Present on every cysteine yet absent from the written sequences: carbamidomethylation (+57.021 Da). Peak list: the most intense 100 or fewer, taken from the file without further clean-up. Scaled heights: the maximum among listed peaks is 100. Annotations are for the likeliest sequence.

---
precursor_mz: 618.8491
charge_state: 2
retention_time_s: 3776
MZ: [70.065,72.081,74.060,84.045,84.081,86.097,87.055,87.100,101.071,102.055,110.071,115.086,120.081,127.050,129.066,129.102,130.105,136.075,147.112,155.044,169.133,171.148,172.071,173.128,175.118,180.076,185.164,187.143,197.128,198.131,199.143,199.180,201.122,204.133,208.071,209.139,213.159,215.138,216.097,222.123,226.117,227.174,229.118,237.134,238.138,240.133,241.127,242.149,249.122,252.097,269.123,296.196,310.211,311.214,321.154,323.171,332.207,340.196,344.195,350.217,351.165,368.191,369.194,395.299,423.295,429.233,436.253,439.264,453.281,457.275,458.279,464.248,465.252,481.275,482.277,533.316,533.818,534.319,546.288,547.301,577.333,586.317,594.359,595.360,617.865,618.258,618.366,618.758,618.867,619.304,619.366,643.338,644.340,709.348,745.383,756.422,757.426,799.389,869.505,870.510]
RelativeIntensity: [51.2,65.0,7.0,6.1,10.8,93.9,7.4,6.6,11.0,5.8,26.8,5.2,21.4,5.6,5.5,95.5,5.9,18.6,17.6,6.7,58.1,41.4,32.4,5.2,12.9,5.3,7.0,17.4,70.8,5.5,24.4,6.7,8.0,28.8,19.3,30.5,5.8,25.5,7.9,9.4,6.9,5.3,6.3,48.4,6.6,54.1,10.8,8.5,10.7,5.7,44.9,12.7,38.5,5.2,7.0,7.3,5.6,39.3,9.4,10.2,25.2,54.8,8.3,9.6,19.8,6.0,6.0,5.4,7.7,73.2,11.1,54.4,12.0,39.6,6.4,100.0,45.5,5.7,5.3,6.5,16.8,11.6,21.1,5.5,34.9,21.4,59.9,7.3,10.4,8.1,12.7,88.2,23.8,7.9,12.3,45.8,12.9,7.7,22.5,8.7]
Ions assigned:
- 70.065: imm. P
- 72.081: imm. V
- 84.045: imm. E-18
- 84.081: imm. K-17
- 86.097: imm. L/I
- 87.055: imm. N
- 87.100: imm. L/I M+1
- 102.055: imm. E
- 129.102: y1-18
- 130.105: y1-18 M+1
- 147.112: y1
- 155.044: b2-17
- 169.133: int. PV-28
- 172.071: b2
- 185.164: int. VL-28
- 197.128: int. PV
- 198.131: int. PV M+1
- 199.180: int. LI-28
- 204.133: y2
- 213.159: int. VL
- 227.174: int. LI
- 241.127: a3
- 252.097: b3-17
- 269.123: b3
- 310.211: int. PVL
- 311.214: int. PVL M+1
- 340.196: a4
- 351.165: b4-17
- 368.191: b4
- 369.194: b4 M+1
- 423.295: int. PVLI
- 453.281: a5
- 457.275: y5
- 458.279: y5 M+1
- 464.248: b5-17
- 465.252: b5-17 M+1
- 481.275: b5
- 482.277: b5 M+1
- 533.316: y11^2
- 533.818: y11^2 M+1
- 534.319: y11^2 M+2
- 577.333: b6-17
- 586.317: y6
- 594.359: b6
- 595.360: b6 M+1
- 643.338: y7
- 644.340: y7 M+1
- 756.422: y8
- 757.426: y8 M+1
- 869.505: y9
- 870.510: y9 M+1
Sequence: GNPVLIGEPGVGK (confidence 99%)
Modifications: none
Error: -3.0 ppm
Bond coverage: 9 of 12
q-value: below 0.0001
Taxon: Cryptococcus neoformans
Precursor neutral mass: 1235.684 Da
Residues whose order the peaks leave open: G1-N2, P9-V11

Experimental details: The sample was prepared from Cryptococcus neoformans VNI. Sample conditions: strain: clinical isolate 2807 (VNI); material: cytoplasmic protein extract of yeast cells; medium: minimal medium. The protease here was trypsin. Acquisition was done on Q Exactive HF.